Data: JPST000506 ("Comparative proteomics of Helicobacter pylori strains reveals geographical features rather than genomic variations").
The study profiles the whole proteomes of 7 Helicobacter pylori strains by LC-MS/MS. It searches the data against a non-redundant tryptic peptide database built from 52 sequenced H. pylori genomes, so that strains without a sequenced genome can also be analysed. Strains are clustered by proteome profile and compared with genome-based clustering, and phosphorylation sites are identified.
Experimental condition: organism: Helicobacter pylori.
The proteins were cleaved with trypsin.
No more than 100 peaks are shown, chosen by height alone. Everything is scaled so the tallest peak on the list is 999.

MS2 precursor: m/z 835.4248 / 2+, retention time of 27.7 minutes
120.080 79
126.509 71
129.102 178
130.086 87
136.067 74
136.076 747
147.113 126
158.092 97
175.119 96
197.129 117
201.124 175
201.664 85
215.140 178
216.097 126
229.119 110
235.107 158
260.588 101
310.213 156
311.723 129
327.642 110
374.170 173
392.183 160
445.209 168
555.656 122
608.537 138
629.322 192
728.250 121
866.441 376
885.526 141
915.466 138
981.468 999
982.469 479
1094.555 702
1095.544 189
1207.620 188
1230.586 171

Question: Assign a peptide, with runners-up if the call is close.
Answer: EVYALLN(deam)GSTIEGFR [99%]

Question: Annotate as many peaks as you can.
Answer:
120.080,immonium F
136.076,immonium Y
158.092,y1-NH3
175.119,y1
197.129,internal-TI-H2O
201.124,a2
215.140,internal-TI
229.119,b2
235.107,internal-YA
374.170,b3-H2O
392.183,b3
445.209,b4-H2O
866.441,y8
981.468,y9
982.469,y9 isotope
1094.555,y10

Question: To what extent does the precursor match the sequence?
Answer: Against the calculated m/z of 835.4252, the error is -0.5 ppm.

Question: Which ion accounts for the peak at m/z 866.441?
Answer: m/z 866.441 is y8: the last 8 residues (GSTIEGFR), charge 1+.

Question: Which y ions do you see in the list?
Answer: y1, y8, y9 and y10.

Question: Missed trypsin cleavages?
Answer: None present.